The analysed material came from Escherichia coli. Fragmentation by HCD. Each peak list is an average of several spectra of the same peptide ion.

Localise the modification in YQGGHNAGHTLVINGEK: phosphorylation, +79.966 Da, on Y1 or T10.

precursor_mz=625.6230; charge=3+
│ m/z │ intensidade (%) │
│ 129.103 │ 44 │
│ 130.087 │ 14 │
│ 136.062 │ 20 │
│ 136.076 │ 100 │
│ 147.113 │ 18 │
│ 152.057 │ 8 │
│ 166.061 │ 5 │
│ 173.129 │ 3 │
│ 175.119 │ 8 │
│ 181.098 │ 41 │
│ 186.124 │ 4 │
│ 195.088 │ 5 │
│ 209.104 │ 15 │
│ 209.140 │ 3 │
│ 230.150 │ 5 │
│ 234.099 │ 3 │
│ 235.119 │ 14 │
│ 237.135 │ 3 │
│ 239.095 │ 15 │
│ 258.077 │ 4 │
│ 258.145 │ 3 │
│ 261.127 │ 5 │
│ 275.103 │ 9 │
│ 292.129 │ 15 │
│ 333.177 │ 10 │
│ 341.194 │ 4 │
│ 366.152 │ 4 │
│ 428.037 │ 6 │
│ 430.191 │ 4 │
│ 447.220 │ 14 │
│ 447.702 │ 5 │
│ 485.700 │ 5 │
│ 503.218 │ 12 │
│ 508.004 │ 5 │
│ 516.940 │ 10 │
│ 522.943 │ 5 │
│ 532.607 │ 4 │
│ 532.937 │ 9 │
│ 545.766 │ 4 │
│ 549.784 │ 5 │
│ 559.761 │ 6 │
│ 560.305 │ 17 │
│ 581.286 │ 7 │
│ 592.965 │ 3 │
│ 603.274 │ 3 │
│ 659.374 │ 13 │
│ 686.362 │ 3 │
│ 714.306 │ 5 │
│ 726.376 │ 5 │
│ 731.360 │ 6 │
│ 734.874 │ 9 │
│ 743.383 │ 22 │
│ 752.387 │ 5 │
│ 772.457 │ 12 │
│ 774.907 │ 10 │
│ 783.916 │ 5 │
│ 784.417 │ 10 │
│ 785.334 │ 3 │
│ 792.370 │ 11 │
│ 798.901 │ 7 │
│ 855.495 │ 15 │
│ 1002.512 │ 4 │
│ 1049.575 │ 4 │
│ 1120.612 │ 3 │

The modification must be on T10, not on Y1, to fit b2 at 292.129, y9 2+ at 545.766 and y15 2+ at 792.370. Result: site T10, YQGGHNAGHT[Phospho]LVINGEK.

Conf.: confident, 99%
Ions assigned:
147.113  y1
333.177  y3
447.220  y4
560.305  y5
659.374  y6
772.457  y7
545.766  y9 2+
792.370  y15 2+
292.129  b2
785.334  b8
129.103  y1-H2O
130.087  y1-NH3
258.145  y2-H2O
430.191  y4-NH3
855.495  y8-H3PO4
1049.575  y10-H3PO4
1120.612  y11-H3PO4
686.362  y13-H3PO4 2+
743.383  y15-H3PO4 2+
275.103  b2-NH3
503.218  b10-H3PO4 2+
559.761  b11-H3PO4 2+
592.965  p-H3PO4 3+
195.088  GH internal
366.152  GGHN internal
136.076  immonium Y